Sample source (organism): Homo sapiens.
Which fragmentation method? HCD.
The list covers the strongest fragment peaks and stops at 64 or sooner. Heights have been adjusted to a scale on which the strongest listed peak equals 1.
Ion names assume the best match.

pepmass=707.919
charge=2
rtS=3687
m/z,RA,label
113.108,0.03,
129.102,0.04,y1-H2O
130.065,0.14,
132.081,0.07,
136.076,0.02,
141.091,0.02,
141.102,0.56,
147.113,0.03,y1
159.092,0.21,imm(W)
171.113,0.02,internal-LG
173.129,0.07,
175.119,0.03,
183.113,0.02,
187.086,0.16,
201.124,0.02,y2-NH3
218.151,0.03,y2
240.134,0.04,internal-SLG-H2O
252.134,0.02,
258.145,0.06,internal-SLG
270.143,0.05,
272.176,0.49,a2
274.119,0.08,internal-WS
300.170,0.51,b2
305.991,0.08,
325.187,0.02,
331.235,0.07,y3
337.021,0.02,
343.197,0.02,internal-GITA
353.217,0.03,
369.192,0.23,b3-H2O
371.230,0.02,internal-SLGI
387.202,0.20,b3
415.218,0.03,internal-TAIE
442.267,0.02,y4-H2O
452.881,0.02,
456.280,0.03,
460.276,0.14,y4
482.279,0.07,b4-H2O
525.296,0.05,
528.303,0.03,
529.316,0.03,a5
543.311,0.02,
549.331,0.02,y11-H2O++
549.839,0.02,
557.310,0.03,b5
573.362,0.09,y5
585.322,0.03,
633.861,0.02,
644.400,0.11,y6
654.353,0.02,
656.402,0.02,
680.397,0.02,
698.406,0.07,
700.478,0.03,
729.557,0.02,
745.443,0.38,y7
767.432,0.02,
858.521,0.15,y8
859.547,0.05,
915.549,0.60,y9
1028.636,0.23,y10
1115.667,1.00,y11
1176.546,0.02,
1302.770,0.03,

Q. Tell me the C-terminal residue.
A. Lysine (K)

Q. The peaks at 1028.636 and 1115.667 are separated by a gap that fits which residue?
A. Difference 87.031, in line with serine (S) (residue mass 87.032).

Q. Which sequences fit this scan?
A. IWSLGITAIELAK - 99%

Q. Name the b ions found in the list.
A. b2, b3 and b5.

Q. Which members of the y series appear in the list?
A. y1, y2, y3, y4, y5, y6, y7, y8, y9, y10 and y11.

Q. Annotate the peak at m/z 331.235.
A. What appears at m/z 331.235 is y3, namely the last 3 residues (LAK), charge 1+.

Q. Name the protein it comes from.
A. Serine/threonine-protein kinase 25 (STK25, O00506), residues 198 to 210; the same sequence is also encoded elsewhere (other genes: 1).